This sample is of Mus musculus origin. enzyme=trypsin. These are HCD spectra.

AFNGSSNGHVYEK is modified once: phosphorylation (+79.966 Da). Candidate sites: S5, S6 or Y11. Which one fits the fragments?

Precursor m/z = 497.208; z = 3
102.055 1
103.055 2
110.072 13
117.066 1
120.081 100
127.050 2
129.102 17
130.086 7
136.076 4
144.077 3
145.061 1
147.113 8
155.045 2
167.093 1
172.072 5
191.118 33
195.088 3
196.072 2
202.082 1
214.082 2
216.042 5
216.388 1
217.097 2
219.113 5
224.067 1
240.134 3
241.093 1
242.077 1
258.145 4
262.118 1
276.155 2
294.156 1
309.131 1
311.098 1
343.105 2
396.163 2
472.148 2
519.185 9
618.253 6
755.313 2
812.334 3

When tested against y3 at 519.185, y4 at 618.253 and y6 at 812.334, the placement at Y11 holds and the placement at S6 does not. Supporting ion data: y3 at 519.185, y4 at 618.253 and y6 at 812.334. Fit: Y11, not S5. Localized to Y11: AFNGSSNGHVY[Phospho]EK.

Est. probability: 99%
Peaks accounted for: {"F immonium": 120.081, "a2": 191.118, "y1-18": 129.102, "H immonium": 110.072, "y3": 519.185, "y1": 147.113, "y1-17": 130.086, "y4": 618.253, "Y(ph) immonium": 216.042, "int(NG)": 172.072, "b2": 219.113, "y2-18": 258.145, "Y immonium": 136.076, "int(NG-28)": 144.077, "y6": 812.334, "int(GH)": 195.088, "int(GS-18)": 127.050, "y2": 276.155, "y5": 755.313, "int(VY[Phospho]E)": 472.148, "int(VY[Phospho])": 343.105, "int(SNGH)": 396.163, "E immonium": 102.055, "int(GHV)": 294.156, "int(GS-28)": 117.066, "int(FN)": 262.118, "int(SN)": 202.082, "int(GH-28)": 167.093, "int(GS)": 145.061, "int(NGH)": 309.131}